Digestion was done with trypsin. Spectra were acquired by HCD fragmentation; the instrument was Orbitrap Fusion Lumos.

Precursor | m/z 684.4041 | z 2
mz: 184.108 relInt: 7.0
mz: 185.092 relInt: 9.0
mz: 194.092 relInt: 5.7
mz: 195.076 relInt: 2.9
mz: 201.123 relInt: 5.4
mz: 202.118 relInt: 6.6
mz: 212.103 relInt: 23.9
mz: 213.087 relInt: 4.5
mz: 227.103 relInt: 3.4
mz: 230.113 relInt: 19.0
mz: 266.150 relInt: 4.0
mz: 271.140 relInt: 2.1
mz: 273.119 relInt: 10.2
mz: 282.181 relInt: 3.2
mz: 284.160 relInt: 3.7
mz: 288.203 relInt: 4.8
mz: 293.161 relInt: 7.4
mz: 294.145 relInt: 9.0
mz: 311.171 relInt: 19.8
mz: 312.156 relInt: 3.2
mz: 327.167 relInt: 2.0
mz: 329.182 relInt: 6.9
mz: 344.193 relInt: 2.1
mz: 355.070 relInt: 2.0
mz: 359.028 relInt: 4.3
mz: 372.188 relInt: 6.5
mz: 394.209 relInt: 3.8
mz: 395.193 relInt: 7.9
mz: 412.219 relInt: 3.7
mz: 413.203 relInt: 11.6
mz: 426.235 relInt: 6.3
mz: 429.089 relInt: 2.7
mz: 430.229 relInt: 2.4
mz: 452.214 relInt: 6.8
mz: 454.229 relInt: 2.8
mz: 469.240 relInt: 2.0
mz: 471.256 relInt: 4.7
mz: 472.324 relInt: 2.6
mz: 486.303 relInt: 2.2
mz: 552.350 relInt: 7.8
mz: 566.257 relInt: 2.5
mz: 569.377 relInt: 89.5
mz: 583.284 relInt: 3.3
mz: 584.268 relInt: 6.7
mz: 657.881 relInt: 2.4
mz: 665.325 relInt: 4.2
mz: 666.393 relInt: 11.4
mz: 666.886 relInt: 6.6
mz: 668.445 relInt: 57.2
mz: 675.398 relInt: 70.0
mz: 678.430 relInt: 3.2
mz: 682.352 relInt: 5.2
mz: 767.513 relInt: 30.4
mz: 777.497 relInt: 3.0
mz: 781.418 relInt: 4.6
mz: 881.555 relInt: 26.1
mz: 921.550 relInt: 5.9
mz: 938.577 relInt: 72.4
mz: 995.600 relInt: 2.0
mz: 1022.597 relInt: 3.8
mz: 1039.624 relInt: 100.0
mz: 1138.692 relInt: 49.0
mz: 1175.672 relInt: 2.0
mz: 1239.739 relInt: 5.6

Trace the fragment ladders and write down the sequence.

Precursor neutral mass is 1366.794 Da (m/z 684.4041, charge state 2+).

y series (read from the C-terminus; start 19.018, water plus a proton):
y2 288.203: +269.185 = a gap that fits L/I + R (order open)
y4 472.324: +184.121 = a gap that fits A + L/I (order open)
y5 569.377: +97.053 = P
y6 668.445: +99.068 = V
y7 767.513: +99.068 = V
y8 881.555: +114.042 = N
y9 938.577: +57.022 = G
y10 1039.624: +101.047 = T
y11 1138.692: +99.068 = V
y12 1239.739: +101.047 = T
From the last y ion to the intact peptide (MH+): 128.06 = Q

b-ion ladder, read starting at the N-terminus, from a single proton (1.007):
b2 230.113: +229.106 = a gap that fits Q + T (order open)
b3 329.182: +99.069 = V
b4 430.229: +101.047 = T

So far the sequence reads QTVTGNVVP[184.121 Da][269.185 Da], with masses in place of the unread parts.

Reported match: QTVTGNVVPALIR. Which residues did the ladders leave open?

184.121 Da is AL, whose residues add up to 184.121.
269.185 Da is IR, whose residues add up to 269.185.
The whole peptide comes to 1366.793 Da, against 1366.794 measured.

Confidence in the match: 0.99
Matched peaks:
| m/z | ion |
|---|---|
| 201.123 | int. TV |
| 202.118 | a2 |
| 212.103 | b2-H2O |
| 213.087 | b2-NH3 |
| 230.113 | b2 |
| 271.140 | int. GNV |
| 273.119 | int. TGN |
| 282.181 | int. PAL |
| 288.203 | y2 |
| 311.171 | b3-H2O |
| 312.156 | b3-NH3 |
| 329.182 | b3 |
| 372.188 | int. VTGN |
| 412.219 | b4-H2O |
| 413.203 | b4-NH3 |
| 430.229 | b4 |
| 469.240 | b5-H2O |
| 472.324 | y4 |
| 552.350 | y5-NH3 |
| 569.377 | y5 |
| 583.284 | b6-H2O |
| 584.268 | b6-NH3 |
| 668.445 | y6 |
| 675.398 | prec-H2O++ |
| 682.352 | b7-H2O |
| 767.513 | y7 |
| 781.418 | b8-H2O |
| 881.555 | y8 |
| 921.550 | y9-NH3 |
| 938.577 | y9 |
| 1022.597 | y10-NH3 |
| 1039.624 | y10 |
| 1138.692 | y11 |
| 1175.672 | b12-H2O |
| 1239.739 | y12 |